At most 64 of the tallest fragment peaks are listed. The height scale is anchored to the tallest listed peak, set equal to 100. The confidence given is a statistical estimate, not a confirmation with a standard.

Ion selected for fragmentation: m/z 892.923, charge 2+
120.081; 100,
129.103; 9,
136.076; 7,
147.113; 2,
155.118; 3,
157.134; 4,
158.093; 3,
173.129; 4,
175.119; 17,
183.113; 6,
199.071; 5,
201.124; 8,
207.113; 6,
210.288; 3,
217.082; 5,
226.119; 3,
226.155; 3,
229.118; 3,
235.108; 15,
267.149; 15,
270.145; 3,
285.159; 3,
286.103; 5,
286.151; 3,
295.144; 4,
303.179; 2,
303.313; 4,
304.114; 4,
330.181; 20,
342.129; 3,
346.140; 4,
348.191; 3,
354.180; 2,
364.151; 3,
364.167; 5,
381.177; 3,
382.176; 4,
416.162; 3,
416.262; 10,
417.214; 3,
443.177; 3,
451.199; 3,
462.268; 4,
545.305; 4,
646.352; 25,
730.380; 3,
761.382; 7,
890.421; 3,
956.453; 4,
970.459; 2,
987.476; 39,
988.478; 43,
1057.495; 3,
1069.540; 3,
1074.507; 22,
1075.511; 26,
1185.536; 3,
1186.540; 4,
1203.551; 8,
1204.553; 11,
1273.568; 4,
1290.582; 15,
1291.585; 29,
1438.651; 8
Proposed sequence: LSFFSESPEDTELQR
Reliability: near certain
PTMs: none
Theoretical neutral mass: 1783.8265 Da
Cleavages seen: 13 of 14
Neutral mass: 1783.831 Da
Fragment annotation:
- imm F, 120.081
- y1-NH3, 158.093
- a2, 173.129
- y1, 175.119
- b2-H2O, 183.113
- internal-SE-H2O, 199.071
- b2, 201.124
- internal-SF-CO, 207.113
- internal-SE, 217.082
- internal-SF, 235.108
- internal-FF-CO, 267.149
- internal-SES-H2O, 286.103
- y2-NH3, 286.151
- internal-FF, 295.144
- y2, 303.179
- internal-SES, 304.114
- b3-H2O, 330.181
- internal-PED, 342.129
- internal-FSE-H2O, 346.140
- b3, 348.191
- internal-FSE, 364.151
- internal-SFF-H2O, 364.167
- internal-SFF, 382.176
- y3, 416.262
- internal-ESPE, 443.177
- y4, 545.305
- y5, 646.352
- y6, 761.382
- y7, 890.421
- y8, 987.476
- y8 iso1, 988.478
- y9, 1074.507
- y9 iso1, 1075.511
- y10-H2O, 1185.536
- y10-H2O iso1, 1186.540
- y10, 1203.551
- y10 iso1, 1204.553
- y11, 1290.582

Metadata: The sample is from Mus musculus. Recorded for this sample: strain: C57BL/6J; material: isolated lung alveolar type 2 cells; genotype: Sftpc I73T knock-in with Emc3 deletion in AT2 cells (I73T/CreERT;Emc3 flox/flox). For digestion, trypsin was used. Measured on Q Exactive HF (HCD).